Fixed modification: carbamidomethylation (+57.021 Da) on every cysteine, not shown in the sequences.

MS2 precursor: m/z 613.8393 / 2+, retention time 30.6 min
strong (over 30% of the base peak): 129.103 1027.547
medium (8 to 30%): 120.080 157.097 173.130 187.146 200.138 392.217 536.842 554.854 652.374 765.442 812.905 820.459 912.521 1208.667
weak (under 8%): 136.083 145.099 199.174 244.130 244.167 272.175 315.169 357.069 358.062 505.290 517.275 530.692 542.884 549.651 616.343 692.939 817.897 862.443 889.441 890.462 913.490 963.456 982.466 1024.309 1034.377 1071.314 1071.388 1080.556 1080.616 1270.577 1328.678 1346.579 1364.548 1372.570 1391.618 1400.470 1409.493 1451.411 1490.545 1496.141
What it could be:
1. AKDFLFISGTK, 99%
Bonds covered: 7 of 10
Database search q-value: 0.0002
Neutral mass: 1225.664 Da
Annotated peaks: 392.217 (y4), 505.290 (y5 +I), 652.374 (y6 +F), 765.442 (y7 +L), 912.521 (y8 +F), 1027.547 (y9 +D), 200.138 (b2 +AK), 315.169 (b3 +D), 1080.556 (b10), 129.103 (y1-H2O), 120.080 (Imm-F)

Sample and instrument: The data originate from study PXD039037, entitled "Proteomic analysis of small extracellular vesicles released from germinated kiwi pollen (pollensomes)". This sample is of Actinidia chinensis origin. EVs pelleted by ultracentrifugation (100000 g) from germination medium, lysed in RIPA, S-trap trypsin digestion, RP-HPLC (C18 microflow) on TripleTOF 6600+, data-dependent acquisition (Top 30). Sample details: material: extracellular vesicles from pollen; treatment: germinated pollen; medium: germination medium (10% sucrose, boric acid, calcium nitrate). Protease for the digest: trypsin. MS instrument: TripleTOF 6600.